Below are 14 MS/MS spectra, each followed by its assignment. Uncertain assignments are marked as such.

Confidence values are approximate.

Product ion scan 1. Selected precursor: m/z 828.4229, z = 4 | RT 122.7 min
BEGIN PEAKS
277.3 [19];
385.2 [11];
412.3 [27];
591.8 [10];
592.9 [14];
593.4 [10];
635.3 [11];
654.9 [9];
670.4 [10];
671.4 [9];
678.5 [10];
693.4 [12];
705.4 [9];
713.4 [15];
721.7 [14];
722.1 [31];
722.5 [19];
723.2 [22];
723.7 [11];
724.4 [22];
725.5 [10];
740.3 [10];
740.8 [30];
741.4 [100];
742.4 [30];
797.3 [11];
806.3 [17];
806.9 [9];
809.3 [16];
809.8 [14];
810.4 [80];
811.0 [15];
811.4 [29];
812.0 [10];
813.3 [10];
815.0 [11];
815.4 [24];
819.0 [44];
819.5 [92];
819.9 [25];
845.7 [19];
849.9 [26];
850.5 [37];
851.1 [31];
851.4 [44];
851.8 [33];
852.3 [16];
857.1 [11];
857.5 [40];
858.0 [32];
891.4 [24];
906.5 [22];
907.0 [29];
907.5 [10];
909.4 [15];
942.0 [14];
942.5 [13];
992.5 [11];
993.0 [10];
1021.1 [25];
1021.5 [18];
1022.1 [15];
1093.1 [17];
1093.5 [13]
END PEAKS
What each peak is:
- 907.0: y12(2+)
- 942.0: y13(2+)
- 1021.1: y15(2+)
- 1093.1: y17(2+)
- 857.5: y21(3+)
- 670.4: b3
- 741.4: b4
- 909.4: b6
- 891.4: b6-H2O
- 740.8: b13-H2O(2+)
- 992.5: y14(2+) or b7-H2O
- 742.4: b4 isotope
Best hit: [+304.2054]-YDSAPATDGSGTALGWTVAWK[+304.2054]NNYR picked at isotope +1, possible / [+304.2054]-YDSAPATDGSGTALGWTVAWK[+304.2054]N[+0.9840]NYR, unlikely / [+304.2054]-YDSAPATDGSGTALGWTVAWK[+304.2054]NN[+0.9840]YR, unlikely

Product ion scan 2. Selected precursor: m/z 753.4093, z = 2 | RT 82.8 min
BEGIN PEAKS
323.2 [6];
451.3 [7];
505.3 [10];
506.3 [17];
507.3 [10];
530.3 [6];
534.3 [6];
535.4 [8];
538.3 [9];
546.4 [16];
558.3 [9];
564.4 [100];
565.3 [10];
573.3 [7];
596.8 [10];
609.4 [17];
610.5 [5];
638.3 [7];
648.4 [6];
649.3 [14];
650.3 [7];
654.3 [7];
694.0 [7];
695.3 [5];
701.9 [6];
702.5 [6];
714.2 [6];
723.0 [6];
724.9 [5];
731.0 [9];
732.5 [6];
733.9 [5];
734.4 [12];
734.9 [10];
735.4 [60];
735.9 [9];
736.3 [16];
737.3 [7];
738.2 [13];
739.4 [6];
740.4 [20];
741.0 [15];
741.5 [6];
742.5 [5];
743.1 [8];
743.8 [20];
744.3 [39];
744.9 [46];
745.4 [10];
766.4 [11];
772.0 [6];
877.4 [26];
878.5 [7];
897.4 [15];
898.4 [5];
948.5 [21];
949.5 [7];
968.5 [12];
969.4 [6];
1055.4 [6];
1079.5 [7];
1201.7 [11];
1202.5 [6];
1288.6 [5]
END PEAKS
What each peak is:
- 451.3: y1
- 538.3: y2
- 609.4: y3
- 740.4: y4
- 877.4: y5
- 948.5: y6
- 1079.5: y7
- 596.8: y8(2+)
- 654.3: y9(2+)
- 558.3: b5
- 766.4: b7
- 897.4: b8
- 968.5: b9
- 1055.4: b10
- 530.3: a5
- 744.3: prec-H2O(2+)
- 610.5: y3 isotope
- 878.5: y5 isotope
- 898.4: b8 isotope
- 949.5: y6 isotope
- 969.4: b9 isotope
Best hit: VVDLMAHMASK[+304.2054], confident
Theoretical neutral mass: 1504.8049 Da
Matched intensity: 31%
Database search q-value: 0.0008
Residues the ladder does not order: none

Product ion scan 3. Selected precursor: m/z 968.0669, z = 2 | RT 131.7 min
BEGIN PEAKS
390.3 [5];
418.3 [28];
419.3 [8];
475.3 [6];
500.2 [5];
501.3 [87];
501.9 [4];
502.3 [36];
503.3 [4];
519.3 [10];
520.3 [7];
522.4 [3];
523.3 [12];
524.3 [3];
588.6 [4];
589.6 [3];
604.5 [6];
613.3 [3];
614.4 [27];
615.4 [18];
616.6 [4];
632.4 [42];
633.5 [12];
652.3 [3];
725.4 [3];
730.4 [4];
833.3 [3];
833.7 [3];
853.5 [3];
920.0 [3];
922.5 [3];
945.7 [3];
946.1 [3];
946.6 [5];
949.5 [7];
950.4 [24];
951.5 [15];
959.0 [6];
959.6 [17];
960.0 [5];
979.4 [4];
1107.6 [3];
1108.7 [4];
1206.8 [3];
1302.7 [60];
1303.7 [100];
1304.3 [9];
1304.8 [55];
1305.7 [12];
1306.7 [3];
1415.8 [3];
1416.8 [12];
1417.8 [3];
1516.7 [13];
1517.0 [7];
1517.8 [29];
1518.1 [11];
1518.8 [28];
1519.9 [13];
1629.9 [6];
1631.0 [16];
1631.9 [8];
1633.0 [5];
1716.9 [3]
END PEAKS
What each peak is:
- 730.4: y6
- 1107.6: y9
- 1206.8: y10
- 1303.7: y11
- 652.3: y11(2+)
- 1416.8: y12
- 1517.8: y13
- 418.3: b1
- 519.3: b2
- 632.4: b3
- 501.3: b2-H2O
- 614.4: b3-H2O
- 1629.9: b12-H2O
- 1631.0: b12-NH3
- 390.3: a1
- 604.5: a3
- 959.0: prec-H2O(2+)
- 419.3: b1 isotope
- 633.5: b3 isotope
- 1417.8: y12 isotope
- 1631.9: b12-NH3 isotope
Best hit: [+304.2054]-ITIPVQ[+0.9840]TFSNLQIR, possible / [+304.2054]-ITIPVQTFSNLQ[+0.9840]IR, unlikely / [+304.2054]-ITIPVQTFSN[+0.9840]LQIR, unlikely

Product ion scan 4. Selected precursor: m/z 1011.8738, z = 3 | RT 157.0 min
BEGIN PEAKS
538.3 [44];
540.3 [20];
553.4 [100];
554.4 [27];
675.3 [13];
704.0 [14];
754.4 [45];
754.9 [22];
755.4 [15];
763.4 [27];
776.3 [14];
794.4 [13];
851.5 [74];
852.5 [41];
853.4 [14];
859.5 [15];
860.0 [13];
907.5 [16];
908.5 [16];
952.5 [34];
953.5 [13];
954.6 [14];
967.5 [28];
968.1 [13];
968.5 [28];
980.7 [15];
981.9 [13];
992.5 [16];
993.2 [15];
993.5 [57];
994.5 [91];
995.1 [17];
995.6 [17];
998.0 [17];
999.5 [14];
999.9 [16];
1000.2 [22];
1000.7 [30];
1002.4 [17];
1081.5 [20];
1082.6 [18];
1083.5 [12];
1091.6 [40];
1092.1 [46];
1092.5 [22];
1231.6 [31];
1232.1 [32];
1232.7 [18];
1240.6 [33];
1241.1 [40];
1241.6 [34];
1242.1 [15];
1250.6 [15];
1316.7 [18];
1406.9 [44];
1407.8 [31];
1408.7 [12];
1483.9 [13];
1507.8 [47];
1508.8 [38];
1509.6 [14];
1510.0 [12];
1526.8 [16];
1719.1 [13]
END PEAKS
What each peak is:
- 553.4: y5
- 852.5: y8
- 953.5: y9
- 1316.7: y12
- 1526.8: y14
- 967.5: b6
- 1250.6: b8
- 1406.9: b10
- 704.0: b10(2+)
- 1507.8: b11
- 859.5: b13(2+)
- 1091.6: b17(2+)
- 1241.1: b20(2+)
- 1232.1: b20-H2O(2+)
- 754.9: y14-H2O(2+) or b11(2+)
- 554.4: y5 isotope
- 853.4: y8 isotope
- 1407.8: b10 isotope
- 1508.8: b11 isotope
Best hit: [+304.2054]-LLYGESPWGVTPISFETPSN[+0.9840]PPLAR, probable / [+304.2054]-LLYGESPWGVTPISFETPSNPPLAR picked at isotope +1, unlikely
Theoretical neutral mass: 3032.5802 Da
Matched intensity: 36%
Residues the ladder does not order: L1-S6, P7-W8, G9-V10, P12-I13, S14-E16, P18-N20, P21-R25

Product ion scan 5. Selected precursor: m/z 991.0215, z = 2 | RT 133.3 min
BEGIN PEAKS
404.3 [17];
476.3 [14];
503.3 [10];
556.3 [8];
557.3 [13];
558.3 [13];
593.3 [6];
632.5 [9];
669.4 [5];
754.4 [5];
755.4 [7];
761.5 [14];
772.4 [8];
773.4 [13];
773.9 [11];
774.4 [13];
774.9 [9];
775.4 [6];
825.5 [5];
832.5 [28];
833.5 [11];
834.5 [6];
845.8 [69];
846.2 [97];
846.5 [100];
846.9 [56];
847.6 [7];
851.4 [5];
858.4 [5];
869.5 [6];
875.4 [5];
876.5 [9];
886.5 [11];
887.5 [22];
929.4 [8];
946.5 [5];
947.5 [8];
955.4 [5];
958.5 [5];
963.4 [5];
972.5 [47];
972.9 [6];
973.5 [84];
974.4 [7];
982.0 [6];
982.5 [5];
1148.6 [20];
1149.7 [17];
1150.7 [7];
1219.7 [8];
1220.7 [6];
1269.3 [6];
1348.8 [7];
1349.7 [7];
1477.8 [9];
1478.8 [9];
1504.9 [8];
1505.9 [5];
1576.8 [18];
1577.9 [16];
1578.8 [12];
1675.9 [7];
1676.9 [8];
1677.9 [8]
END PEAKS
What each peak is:
- 476.3: y4
- 851.4: y7
- 1148.6: y10
- 1219.7: y11
- 1348.8: y12
- 1477.8: y13
- 1576.8: y14
- 404.3: b1
- 503.3: b2
- 632.5: b3
- 761.5: b4
- 832.5: b5
- 1504.9: b11
- 946.5: y8-H2O
- 947.5: y8-NH3
- 1149.7: y10 isotope
- 1220.7: y11 isotope
- 1349.7: y12 isotope
- 1478.8: y13 isotope
- 1505.9: b11 isotope
- 1577.9: y14 isotope
Best hit: [+304.2054]-VVEEAPSIFLDAETR picked at isotope +1, unlikely

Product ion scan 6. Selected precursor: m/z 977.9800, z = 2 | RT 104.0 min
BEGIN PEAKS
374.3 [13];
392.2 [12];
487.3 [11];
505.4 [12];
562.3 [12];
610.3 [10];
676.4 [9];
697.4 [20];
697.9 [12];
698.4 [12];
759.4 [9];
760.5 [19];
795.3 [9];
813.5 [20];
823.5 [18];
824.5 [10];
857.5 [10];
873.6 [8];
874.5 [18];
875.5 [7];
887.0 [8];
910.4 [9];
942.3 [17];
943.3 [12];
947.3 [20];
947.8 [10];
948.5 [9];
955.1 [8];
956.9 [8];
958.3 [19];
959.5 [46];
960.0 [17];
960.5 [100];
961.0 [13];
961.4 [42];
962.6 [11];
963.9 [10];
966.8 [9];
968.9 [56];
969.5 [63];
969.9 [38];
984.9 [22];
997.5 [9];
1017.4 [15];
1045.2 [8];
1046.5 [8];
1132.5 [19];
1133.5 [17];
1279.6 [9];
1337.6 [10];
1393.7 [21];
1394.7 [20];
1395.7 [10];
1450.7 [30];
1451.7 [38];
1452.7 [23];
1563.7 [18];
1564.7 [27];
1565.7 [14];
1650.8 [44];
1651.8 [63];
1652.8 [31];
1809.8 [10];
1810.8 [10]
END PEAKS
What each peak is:
- 610.3: y6
- 697.4: y7
- 1132.5: y12
- 1279.6: y13
- 1393.7: y15
- 1450.7: y16
- 1563.7: y17
- 392.2: b1
- 505.4: b2
- 562.3: b3
- 676.4: b5
- 823.5: b6
- 910.4: b7
- 997.5: b8
- 487.3: b2-H2O
- 969.5: prec-H2O(2+)
- 824.5: b6 isotope
- 1133.5: y12 isotope
- 1394.7: y15 isotope
Best hit: [+304.2054]-SLGGGFSSGGFSGGSFSR, confident
Theoretical neutral mass: 1953.9488 Da
Matched intensity: 26%
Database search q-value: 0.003
Residues the ladder does not order: G9-F11, G13-R18

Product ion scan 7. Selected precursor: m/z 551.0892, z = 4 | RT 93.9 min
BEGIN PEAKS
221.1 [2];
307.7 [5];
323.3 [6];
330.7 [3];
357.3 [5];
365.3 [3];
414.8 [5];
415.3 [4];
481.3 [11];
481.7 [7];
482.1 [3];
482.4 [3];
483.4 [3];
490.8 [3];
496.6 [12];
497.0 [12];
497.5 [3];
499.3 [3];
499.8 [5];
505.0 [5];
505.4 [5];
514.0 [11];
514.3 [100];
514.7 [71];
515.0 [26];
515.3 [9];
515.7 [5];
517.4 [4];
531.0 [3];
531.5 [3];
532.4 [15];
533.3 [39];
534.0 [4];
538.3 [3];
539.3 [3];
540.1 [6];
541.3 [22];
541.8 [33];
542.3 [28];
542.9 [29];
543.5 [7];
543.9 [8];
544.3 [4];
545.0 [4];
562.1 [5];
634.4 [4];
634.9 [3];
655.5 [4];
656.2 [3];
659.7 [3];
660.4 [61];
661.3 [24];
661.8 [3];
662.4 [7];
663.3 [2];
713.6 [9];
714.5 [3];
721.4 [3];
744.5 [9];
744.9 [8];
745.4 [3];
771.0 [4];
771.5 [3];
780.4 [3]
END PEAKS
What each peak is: none
Best hit: not identified

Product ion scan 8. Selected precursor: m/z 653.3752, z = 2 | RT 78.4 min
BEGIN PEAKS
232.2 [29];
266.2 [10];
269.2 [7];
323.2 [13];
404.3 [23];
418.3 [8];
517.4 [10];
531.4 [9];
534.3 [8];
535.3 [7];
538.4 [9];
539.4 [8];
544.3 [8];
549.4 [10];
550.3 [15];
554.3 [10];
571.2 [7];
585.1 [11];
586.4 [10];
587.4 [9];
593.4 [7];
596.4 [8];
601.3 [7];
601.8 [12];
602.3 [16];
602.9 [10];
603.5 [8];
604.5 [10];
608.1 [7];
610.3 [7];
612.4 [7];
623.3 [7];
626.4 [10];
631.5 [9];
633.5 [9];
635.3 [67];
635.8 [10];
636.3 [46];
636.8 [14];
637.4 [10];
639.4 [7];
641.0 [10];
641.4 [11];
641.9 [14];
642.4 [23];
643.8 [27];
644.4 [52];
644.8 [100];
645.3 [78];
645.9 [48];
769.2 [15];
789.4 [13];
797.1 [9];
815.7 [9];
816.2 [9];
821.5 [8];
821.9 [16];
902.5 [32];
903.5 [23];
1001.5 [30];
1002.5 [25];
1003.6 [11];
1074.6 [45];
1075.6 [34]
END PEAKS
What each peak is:
- 266.2: y4(2+)
- 645.3: b3
- 1001.5: b6
- 531.4: b2 or y4
- 643.8: prec-H2O(2+)
- 644.8: prec-NH3(2+)
Best hit: [+304.2054]-LINELNER picked at isotope +1, possible

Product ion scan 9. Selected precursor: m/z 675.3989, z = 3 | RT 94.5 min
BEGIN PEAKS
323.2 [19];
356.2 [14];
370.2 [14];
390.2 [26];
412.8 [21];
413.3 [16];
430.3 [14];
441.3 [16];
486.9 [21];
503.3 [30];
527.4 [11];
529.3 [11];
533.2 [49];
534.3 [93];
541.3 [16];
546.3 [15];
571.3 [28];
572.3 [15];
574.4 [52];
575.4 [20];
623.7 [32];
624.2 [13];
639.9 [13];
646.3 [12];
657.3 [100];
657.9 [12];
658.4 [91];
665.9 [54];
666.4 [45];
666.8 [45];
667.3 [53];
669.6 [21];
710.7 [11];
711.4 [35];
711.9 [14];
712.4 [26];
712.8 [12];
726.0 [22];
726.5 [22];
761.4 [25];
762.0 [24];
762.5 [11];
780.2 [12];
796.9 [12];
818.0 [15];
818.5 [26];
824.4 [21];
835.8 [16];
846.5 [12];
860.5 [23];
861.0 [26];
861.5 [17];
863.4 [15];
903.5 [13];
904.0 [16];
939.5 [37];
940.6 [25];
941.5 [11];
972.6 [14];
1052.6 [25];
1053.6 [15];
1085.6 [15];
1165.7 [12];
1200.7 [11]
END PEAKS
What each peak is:
- 390.2: y4
- 503.3: y5
- 574.4: y6
- 711.4: y7
- 356.2: y7(2+)
- 824.4: y8
- 412.8: y8(2+)
- 939.5: y9
- 1052.6: y10
- 1165.7: y11
- 796.9: y15(2+)
- 546.3: b2
- 430.3: b5(2+)
- 972.6: b6
- 486.9: b6(2+)
- 1200.7: b8
- 657.3: b9(2+)
- 726.0: b10(2+)
- 761.4: b11(2+)
- 818.0: b12(2+)
- 846.5: b13(2+)
- 669.6: prec-H2O(3+)
- 575.4: y6 isotope
- 940.6: y9 isotope
- 1053.6: y10 isotope
Best hit: K[+304.2054]LNQALLDLHALGSAR, probable / [+304.2054]-KLNQALLDLHALGSAR, unlikely
Theoretical neutral mass: 2023.1845 Da
Matched intensity: 39%
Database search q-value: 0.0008
Residues the ladder does not order: N3-A5, S14-R16

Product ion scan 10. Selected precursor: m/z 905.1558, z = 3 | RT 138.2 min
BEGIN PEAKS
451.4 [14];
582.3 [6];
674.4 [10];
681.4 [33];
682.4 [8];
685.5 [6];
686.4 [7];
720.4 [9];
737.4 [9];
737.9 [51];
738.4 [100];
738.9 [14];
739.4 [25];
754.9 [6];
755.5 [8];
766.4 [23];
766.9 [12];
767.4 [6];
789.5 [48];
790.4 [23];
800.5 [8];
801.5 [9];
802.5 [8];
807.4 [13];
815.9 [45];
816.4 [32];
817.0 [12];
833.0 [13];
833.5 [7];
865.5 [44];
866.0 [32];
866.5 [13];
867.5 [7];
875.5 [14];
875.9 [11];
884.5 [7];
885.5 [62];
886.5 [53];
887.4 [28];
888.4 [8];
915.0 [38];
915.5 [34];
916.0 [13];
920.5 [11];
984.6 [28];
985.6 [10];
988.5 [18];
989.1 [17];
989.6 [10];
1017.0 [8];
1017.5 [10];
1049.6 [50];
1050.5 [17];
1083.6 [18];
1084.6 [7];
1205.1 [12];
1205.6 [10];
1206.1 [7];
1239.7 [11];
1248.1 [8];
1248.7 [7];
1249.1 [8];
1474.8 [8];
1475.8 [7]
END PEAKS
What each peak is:
- 451.4: y1
- 681.4: y3
- 738.4: y4
- 885.5: y5
- 984.6: y6
- 1083.6: y7
- 1239.7: y9
- 833.0: y13(2+)
- 807.4: b5
- 920.5: b6
- 1049.6: b7
- 1474.8: b11
- 737.9: b11(2+)
- 766.4: b12(2+)
- 815.9: b13(2+)
- 865.5: b14(2+)
- 915.0: b15(2+)
- 988.5: b16(2+)
- 1017.5: b17(2+)
- 720.4: y4-H2O
- 789.5: b5-H2O
- 682.4: y3 isotope
- 985.6: y6 isotope
- 1050.5: b7 isotope
- 1084.6: y7 isotope
- 1475.8: b11 isotope
Best hit: [+304.2054]-GMSLNLEPDNVGVVVFGN[+0.9840]DK[+304.2054], probable
Theoretical neutral mass: 2712.4254 Da
Matched intensity: 57%
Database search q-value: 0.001
Residues the ladder does not order: G1-N5, P8-V11, N18-D19

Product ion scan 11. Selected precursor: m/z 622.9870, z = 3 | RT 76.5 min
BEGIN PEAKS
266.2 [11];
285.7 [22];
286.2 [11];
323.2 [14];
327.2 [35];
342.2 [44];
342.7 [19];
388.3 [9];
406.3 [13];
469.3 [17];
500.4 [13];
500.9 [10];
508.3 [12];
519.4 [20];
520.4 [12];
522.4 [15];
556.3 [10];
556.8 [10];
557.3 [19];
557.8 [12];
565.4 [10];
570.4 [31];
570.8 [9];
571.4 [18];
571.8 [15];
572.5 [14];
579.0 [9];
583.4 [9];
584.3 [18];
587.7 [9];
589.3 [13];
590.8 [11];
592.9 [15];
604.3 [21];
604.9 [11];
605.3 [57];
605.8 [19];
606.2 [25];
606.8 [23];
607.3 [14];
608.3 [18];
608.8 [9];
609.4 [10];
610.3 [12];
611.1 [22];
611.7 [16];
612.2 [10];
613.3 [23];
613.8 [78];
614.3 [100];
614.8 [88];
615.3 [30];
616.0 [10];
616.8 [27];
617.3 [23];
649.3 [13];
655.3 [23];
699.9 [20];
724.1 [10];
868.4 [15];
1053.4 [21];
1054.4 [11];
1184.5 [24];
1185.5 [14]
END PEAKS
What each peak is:
- 469.3: y3
- 584.3: y4
- 655.3: y5
- 868.4: y7
- 1053.4: y9
- 1184.5: y10
- 592.9: y10(2+)
- 649.3: y11(2+)
- 570.4: b2
- 285.7: b2(2+)
- 342.2: b3(2+)
- 500.4: b6(2+)
- 557.3: b7(2+)
- 606.8: b8(2+)
- 699.9: b10(2+)
- 617.3: prec-H2O(3+)
- 1054.4: y9 isotope
- 1185.5: y10 isotope
Best hit: K[+304.2054]HIMGQNVADYMR, possible / [+304.2054]-KHIMGQNVADYMR, unlikely

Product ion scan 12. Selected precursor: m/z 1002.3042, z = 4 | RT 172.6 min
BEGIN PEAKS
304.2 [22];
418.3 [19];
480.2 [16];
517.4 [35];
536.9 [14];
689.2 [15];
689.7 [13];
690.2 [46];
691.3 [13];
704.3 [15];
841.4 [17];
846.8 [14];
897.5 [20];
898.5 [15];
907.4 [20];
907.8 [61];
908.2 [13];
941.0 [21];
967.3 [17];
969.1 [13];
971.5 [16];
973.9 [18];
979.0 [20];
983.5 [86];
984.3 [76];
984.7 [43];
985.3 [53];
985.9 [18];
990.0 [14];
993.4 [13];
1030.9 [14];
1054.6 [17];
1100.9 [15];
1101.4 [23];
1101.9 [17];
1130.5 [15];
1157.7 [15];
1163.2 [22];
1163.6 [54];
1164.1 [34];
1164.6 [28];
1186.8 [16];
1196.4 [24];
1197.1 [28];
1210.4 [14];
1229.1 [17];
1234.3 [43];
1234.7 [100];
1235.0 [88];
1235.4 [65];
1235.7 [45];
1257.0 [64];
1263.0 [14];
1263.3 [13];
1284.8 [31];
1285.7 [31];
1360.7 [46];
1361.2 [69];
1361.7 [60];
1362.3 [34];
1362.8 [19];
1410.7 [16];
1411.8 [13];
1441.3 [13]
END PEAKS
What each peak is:
- 304.2: y2
- 704.3: y6
- 841.4: y7
- 1360.7: y21(2+)
- 907.8: y21(3+)
- 1410.7: y22(2+)
- 1163.6: y28(3+)
- 418.3: b1
- 517.4: b2
- 971.5: b6
- 1284.8: b9
- 1234.7: b28(3+)
- 1054.6: b7-H2O
- 1196.4: y29(3+) or b27(3+)
- 1285.7: b9 isotope
Best hit: [+304.2054]-LVPELDTIVPLESTK[+304.2054]AYNMVDIIHSVVDER picked at isotope +2, probable
Theoretical neutral mass: 4003.1801 Da
Matched intensity: 27%
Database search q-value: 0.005
Residues the ladder does not order: P3-D6, T7-I8, P10-I23, S25-D28, E29-R30

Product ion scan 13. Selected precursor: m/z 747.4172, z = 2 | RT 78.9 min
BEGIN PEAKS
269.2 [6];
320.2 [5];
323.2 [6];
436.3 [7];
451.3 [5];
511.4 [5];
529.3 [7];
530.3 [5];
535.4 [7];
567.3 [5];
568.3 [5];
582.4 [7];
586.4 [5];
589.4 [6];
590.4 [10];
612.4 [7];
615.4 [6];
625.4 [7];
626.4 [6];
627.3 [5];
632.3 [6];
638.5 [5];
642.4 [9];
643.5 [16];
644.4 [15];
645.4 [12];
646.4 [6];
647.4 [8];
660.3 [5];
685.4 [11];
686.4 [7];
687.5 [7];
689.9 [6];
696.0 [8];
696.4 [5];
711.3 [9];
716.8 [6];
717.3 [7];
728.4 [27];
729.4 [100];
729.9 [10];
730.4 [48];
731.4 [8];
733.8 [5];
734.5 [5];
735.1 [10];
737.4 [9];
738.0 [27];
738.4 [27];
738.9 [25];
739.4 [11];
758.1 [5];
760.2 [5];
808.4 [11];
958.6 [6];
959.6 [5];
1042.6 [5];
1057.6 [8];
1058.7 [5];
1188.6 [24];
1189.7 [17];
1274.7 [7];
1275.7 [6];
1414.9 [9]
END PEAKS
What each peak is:
- 451.3: y1
- 685.4: y3
- 958.6: y6
- 1057.6: y7
- 529.3: y7(2+)
- 535.4: b2
- 808.4: b5
- 1042.6: b7
- 738.0: prec-H2O(2+)
- 1058.7: y7 isotope
Best hit: [+304.2054]-MVSADAYK[+304.2054] picked at isotope +1, unlikely

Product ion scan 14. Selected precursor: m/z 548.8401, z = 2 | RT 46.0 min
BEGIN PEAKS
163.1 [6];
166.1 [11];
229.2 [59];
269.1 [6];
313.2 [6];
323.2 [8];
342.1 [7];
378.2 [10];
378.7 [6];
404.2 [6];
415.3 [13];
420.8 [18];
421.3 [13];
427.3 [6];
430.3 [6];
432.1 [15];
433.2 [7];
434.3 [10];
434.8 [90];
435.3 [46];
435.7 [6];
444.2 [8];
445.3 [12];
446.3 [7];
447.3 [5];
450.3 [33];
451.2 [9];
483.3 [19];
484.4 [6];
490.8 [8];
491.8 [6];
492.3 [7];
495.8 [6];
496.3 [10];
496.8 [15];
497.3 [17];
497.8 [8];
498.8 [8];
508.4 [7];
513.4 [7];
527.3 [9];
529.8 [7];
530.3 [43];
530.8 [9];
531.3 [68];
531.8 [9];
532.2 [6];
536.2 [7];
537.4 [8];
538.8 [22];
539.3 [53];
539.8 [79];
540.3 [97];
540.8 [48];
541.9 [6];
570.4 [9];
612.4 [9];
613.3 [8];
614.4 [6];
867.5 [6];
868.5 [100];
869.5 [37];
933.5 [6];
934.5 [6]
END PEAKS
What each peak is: none
Best hit: no confident match

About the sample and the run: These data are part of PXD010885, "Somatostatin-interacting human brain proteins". The sample was taken from Homo sapiens. Digestion of the proteins employed trypsin. Fragmentation: CID; instrument: Orbitrap Fusion ETD. Low-resolution MS/MS; allow 0.5 m/z on fragment masses.